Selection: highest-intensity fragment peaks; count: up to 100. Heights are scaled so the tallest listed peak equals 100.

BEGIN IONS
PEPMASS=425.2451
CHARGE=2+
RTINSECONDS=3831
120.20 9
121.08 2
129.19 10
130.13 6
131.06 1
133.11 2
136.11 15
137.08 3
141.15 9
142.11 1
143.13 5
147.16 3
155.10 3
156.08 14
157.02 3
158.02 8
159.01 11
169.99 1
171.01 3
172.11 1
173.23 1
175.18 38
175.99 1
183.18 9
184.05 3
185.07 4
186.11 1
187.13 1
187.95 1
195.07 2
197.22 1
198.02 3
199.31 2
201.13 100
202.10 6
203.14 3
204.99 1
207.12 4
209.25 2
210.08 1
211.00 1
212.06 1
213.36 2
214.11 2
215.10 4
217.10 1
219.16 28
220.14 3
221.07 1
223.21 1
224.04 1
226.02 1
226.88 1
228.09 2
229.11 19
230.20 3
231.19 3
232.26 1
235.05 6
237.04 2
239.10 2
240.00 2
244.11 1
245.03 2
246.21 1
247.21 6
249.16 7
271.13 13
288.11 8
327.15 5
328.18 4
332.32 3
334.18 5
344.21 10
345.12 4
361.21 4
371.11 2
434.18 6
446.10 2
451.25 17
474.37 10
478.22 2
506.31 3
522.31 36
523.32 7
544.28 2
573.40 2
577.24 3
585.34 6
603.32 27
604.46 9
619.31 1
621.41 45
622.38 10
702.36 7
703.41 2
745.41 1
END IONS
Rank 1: DIVAYLR (0.99)
Mods: none; Formula: C39H64N10O11; Share of listed intensity explained: 53%; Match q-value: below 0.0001; Protein: ATP-dependent DNA helicase (pcrA, A0R3N3); Residues: 415-421; Observed mass: 848.476 Da; Residues the ladder does not order: D1-I2
Peak identities: 136.11 (imm Y); 158.02 (y1-17); 175.18 (y1); 201.13 (a2); 229.11 (b2); 271.13 (y2-17); 288.11 (y2); 451.25 (y3); 522.31 (y4); 523.32 (y4 isotope); 603.32 (y5-18); 604.46 (y5-18 isotope); 621.41 (y5); 622.38 (y5 isotope)

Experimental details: Sampled organism(s): Mycolicibacterium smegmatis. Conditions of this sample: material: whole cells; medium: Middlebrook 7H9; time: mid-exponential phase (OD600 0.8); genotype: nagA deletion mutant. Proteolysis was carried out with trypsin. MS instrument: Orbitrap Fusion. Fragment masses are of low resolution, good to about 0.5 m/z.